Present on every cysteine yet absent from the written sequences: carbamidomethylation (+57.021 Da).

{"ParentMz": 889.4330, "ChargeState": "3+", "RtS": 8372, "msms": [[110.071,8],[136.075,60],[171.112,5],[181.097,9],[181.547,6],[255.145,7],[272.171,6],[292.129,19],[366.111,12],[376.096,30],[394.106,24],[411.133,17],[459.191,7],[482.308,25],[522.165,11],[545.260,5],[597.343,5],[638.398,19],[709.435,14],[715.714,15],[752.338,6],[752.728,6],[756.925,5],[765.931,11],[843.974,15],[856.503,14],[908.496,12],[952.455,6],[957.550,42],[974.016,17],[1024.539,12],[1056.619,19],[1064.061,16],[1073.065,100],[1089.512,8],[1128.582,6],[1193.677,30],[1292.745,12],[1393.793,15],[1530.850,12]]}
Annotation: y2+ at 272.17, y4+ at 482.31, y6+ at 638.40, y7+ at 709.44, y8+ at 856.50, y9+ at 957.55, y10+ at 1056.62, y11+ at 1193.68, y11++ at 597.34, y12+ at 1292.75, y13+ at 1393.79, y14+ at 1530.85, y14++ at 765.93, y16++ at 843.97, y17++ at 908.50, y18++ at 974.02, y19++ at 1024.54, y20++ at 1073.07, y21++ at 1128.58, y21+++ at 752.73, b3+ at 411.13, b4+ at 522.17, y2-NH3+ at 255.15, y14-H2O++ at 756.93, y20-H2O++ at 1064.06, internal PTME at 459.19, H immonium at 110.07, Y immonium at 136.08
Sequences that fit:
#1 CSYQ[Ammonia-loss]PTMEGVHTVHVTFAGVPIPR [likely]

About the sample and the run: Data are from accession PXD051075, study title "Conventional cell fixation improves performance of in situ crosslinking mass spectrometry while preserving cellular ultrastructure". Organisms in this study: Escherichia coli and Homo sapiens. Conditions of this sample: strain: A549; material: cells; treatment: 4% formaldehyde fixation; dose: 1 mM labeling reagent; time: 30 min labeling; medium: Ham's F-12K with 10% FBS. Cleaved with trypsin. The fragmentation method was HCD, and the measurements were made on Orbitrap Eclipse.